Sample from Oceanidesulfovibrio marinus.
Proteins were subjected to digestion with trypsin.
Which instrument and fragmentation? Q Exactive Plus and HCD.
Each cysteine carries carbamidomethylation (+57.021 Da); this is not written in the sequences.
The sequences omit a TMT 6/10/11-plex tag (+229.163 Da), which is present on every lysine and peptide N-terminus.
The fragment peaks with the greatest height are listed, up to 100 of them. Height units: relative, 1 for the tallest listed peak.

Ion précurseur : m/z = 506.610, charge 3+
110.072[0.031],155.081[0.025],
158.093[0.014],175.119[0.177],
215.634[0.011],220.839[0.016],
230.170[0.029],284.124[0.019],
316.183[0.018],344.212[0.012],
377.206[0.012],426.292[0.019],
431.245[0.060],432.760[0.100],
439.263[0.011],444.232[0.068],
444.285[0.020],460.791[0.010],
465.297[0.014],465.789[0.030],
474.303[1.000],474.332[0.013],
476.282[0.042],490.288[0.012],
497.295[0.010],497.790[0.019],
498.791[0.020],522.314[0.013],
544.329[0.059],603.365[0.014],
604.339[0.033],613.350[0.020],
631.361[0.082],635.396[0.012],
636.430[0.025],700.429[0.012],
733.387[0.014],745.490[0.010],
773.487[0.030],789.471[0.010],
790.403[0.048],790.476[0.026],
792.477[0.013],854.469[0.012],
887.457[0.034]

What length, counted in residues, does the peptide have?
Peptide length = 12 residues.

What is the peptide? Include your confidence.
NSLSPGEQSTIR
Chance of being right: 99%

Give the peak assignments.
158.093 -> y1-17, 175.119 -> y1, 230.170 -> tag ion, 284.124 -> int. PGE, 344.212 -> b1, 431.245 -> b2, 444.232 -> y8^2, 476.282 -> y4, 544.329 -> b3, 603.365 -> a4, 604.339 -> y5, 613.350 -> b4-18, 631.361 -> b4, 733.387 -> y6, 790.403 -> y7, 887.457 -> y8

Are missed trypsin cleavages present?
Zero.